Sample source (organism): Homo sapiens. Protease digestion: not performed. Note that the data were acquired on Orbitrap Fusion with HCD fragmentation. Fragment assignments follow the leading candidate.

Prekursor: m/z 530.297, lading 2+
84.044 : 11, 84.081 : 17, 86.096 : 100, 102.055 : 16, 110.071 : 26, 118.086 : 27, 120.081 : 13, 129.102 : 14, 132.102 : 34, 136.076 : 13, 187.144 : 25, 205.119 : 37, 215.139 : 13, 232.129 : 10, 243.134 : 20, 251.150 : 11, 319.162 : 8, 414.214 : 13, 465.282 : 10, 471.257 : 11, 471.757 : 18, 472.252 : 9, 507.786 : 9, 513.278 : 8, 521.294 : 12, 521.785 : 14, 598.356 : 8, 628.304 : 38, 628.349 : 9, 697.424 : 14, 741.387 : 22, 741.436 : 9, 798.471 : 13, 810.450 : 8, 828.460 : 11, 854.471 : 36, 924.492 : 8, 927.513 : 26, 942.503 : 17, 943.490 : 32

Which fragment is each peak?
Imm-L/I (86.096); Imm-H (110.071); y1 (118.086); Imm-Y (136.076); a2 (187.144); b2 (215.139); y2 (232.129); int LH (251.150); y3 (319.162); int LHY (414.214); b4 (465.282); y8-NH3++ (471.257); b8++ (471.757); parent-H2O++ (521.294); parent-NH3++ (521.785); b5 (628.349); b6 (741.436); b7-H2O (810.450); b7 (828.460); b8-H2O (924.492); b8 (942.503)

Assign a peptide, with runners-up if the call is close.
TLLHYISNV [99%]
Likely interfering peptide: KLNLEVTEL, 2+, precursor 529.81. Ions: y1 (132.102); b5 (598.356); b6 (697.424); b7 (798.471); b8 (927.513)